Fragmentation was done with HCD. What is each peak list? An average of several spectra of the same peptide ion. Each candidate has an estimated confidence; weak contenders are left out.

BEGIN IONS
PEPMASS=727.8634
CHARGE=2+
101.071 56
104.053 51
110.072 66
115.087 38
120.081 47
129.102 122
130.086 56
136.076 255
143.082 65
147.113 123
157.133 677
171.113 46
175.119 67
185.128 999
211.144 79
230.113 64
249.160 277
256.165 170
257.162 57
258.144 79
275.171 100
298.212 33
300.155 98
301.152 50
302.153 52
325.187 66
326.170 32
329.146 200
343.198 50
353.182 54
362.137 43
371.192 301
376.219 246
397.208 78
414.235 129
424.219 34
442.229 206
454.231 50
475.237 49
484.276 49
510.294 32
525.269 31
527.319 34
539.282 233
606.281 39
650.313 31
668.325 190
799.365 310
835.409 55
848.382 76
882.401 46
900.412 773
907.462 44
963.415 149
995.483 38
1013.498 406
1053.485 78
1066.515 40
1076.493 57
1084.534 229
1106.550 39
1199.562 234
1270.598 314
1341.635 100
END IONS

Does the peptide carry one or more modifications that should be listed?
Nope.

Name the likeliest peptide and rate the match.
1. LAADALTMEYTQK 99%

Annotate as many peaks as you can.
101.071 imm. Q | 104.053 imm. M | 115.087 int. AA-CO | 129.102 y1-H2O | 130.086 y1-NH3 | 136.076 imm. Y | 143.082 int. AA | 147.113 y1 | 157.133 a2 | 185.128 b2 | 230.113 int. TQ | 256.165 b3 | 257.162 y2-H2O | 258.144 y2-NH3 | 275.171 y2 | 300.155 int. DAL | 329.146 int. AADA | 343.198 a4 | 353.182 b4-H2O | 362.137 int. TME | 371.192 b4 | 376.219 y3 | 414.235 a5 | 424.219 b5-H2O | 442.229 b5 | 539.282 y4 | 650.313 y5-H2O | 668.325 y5 | 799.365 y6 | 882.401 y7-H2O | 900.412 y7 | 995.483 y8-H2O | 1013.498 y8 | 1066.515 y9-H2O | 1084.534 y9 | 1199.562 y10 | 1270.598 y11 | 1341.635 y12

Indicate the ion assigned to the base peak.
Assignment for m/z 185.128: b2, i.e. the first 2 residues (LA), charge 1+.

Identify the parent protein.
Putative oxidoreductase YgfK (ygfK, Q46811), residues 424 to 436.

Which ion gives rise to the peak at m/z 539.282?
You are looking at y4 at m/z 539.282, which corresponds to the last 4 residues (YTQK), charge 1+.